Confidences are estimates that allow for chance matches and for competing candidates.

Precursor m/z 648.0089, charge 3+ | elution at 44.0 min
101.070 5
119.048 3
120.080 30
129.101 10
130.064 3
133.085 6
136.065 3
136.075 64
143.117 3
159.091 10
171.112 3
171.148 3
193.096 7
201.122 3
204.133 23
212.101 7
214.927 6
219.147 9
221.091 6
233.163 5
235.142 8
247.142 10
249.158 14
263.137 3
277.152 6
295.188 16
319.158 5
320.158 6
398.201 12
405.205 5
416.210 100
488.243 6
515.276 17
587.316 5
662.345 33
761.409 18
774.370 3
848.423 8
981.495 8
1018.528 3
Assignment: YIQTVWGLGYVFVPDGK
ID confidence: almost certain
Mods: none
Elemental formula: C95H136N20O24
Error: +0.6 ppm
Intensity explained: 90%
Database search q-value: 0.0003
Species: Vibrio cholerae
Order taken from the database: Y1-I2, T4-G7, G16-K17
Fragment ions:
101.070 5 Q immonium
119.048 3 ?
120.080 30 F immonium
129.101 10 y1-H2O
130.064 3 ?
133.085 6 ?
136.065 3 ?
136.075 64 Y immonium
143.117 3 int(GL-CO)
159.091 10 W immonium
171.112 3 int(GL)
171.148 3 ?
193.096 7 int(GY-CO)
201.122 3 int(TV)
204.133 23 y2
212.101 7 ?
214.927 6 ?
219.147 9 int(VF-CO)
221.091 6 int(GY)
233.163 5 ?
235.142 8 int(YV-CO)
247.142 10 int(VF)
249.158 14 a2
263.137 3 int(YV)
277.152 6 b2
295.188 16 ?
319.158 5 y3
320.158 6 int(GYV)
398.201 12 y4-H2O
405.205 5 b3
416.210 100 y4
488.243 6 b4-H2O
515.276 17 y5
587.316 5 b5-H2O
662.345 33 y6
761.409 18 y7
774.370 3 b6-NH3
848.423 8 b7
981.495 8 y9
1018.528 3 b9

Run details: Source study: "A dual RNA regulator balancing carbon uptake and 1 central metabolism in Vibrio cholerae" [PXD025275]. Biological source: Vibrio cholerae O1 biovar El Tor str. N16961. Experimental condition: material: cell lysate immunoprecipitate; genotype: wild type with empty vector control; treatment: anti-FLAG pull-down; medium: LB; time: mid-log phase. Proteins were cut into peptides with trypsin. The mass spectrometer used was Q Exactive Plus, with HCD as the fragmentation method.